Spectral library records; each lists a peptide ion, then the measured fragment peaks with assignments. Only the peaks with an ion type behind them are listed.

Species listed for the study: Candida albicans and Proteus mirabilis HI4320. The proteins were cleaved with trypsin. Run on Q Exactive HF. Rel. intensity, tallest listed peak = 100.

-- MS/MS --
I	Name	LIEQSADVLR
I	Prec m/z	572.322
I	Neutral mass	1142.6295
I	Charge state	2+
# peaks
131.081 [12] (int(SA-CO))
141.066 [28] (int(SA-H2O))
158.092 [12] (y1-NH3)
159.076 [19] (int(SA))
175.119 [49] (y1)
187.071 [17] (int(AD))
199.180 [100] (a2)
215.103 [7] (int(DV))
215.138 [13] (int(IE-CO))
216.098 [6] (int(QS))
227.176 [22] (b2)
243.133 [6] (int(IE))
271.176 [11] (y2-NH3)
274.102 [14] (int(SAD))
288.203 [11] (y2)
387.272 [43] (y3)
502.299 [18] (y4)
660.369 [43] (y6)
770.413 [6] (y7-H2O)
771.396 [14] (y7-NH3)
788.428 [23] (y7)
899.459 [13] (y8-H2O)
900.451 [9] (y8-NH3)
917.468 [61] (y8)
Match confidence: confident

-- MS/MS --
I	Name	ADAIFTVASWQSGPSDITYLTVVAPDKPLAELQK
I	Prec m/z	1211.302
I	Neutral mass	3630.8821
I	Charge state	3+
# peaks
120.081 [19] (imm. F)
159.092 [20] (imm. W)
187.071 [21] (b2)
201.123 [12] (int(TV))
231.113 [16] (int(FT-H2O))
249.123 [12] (int(FT))
258.109 [100] (b3)
258.143 [16] (y2-NH3)
272.160 [10] (int(TVA))
275.170 [11] (y2)
300.118 [15] (int(PSD))
300.156 [16] (int(DAI))
341.182 [24] (int(PDK))
343.198 [33] (a4)
371.192 [39] (b4)
388.259 [16] (y3)
413.205 [13] (int(PSDI))
419.230 [12] (int(FTVA))
442.228 [11] (int(AELQ))
517.302 [18] (y4)
518.255 [14] (b5)
601.299 [24] (b6-H2O)
619.304 [13] (b6)
700.367 [27] (b7-H2O)
771.408 [11] (b8-H2O)
798.472 [70] (y7)
926.567 [42] (y8)
1138.647 [91] (y10)
1209.684 [67] (y11)
1308.752 [44] (y12)
1407.819 [18] (y13)
1508.867 [34] (y14)
1621.944 [19] (y15)
Match confidence: confident